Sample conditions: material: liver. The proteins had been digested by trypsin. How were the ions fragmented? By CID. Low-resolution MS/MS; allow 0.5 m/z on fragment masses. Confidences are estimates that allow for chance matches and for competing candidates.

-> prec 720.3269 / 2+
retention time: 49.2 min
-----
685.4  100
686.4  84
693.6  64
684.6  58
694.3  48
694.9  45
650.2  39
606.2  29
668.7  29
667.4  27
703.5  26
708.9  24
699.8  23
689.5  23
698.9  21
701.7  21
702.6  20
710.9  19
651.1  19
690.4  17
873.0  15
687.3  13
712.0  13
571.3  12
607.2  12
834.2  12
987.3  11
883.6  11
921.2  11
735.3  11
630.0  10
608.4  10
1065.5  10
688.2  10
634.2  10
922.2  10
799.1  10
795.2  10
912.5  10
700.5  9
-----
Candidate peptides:
- (+57.02)-TSEGSWEPFASGK: 35%
Neutral mass: 1438.639 Da
Matched peaks: [(606.2, "y6"), (607.2, "y6 M+1"), (735.3, "y7"), (834.2, "b7"), (1065.5, "y10")]